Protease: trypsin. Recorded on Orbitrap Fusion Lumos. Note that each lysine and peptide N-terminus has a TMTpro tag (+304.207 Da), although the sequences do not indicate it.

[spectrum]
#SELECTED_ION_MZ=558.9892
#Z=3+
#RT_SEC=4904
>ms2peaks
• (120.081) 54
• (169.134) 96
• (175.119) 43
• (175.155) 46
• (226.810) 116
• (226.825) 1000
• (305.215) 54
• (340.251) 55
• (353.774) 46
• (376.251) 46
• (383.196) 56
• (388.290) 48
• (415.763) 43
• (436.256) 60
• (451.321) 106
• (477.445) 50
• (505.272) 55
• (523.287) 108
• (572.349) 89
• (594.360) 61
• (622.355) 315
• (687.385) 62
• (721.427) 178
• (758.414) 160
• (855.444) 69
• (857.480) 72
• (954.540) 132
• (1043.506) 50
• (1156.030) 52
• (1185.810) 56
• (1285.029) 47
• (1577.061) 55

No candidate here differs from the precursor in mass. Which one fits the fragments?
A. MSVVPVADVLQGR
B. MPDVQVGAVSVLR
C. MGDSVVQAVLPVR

A (MSVVPVADVLQGR).

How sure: 0.99
Ion assignments: 175.119 y1+; 305.215 tag ion; 383.196 internal PVAD; 436.256 b1+; 505.272 b2-H2O+; 523.287 b2+; 572.349 y5+; 594.360 a3+; 622.355 b3+; 687.385 y6+; 721.427 b4+; 758.414 y7+; 857.480 y8+; 954.540 y9+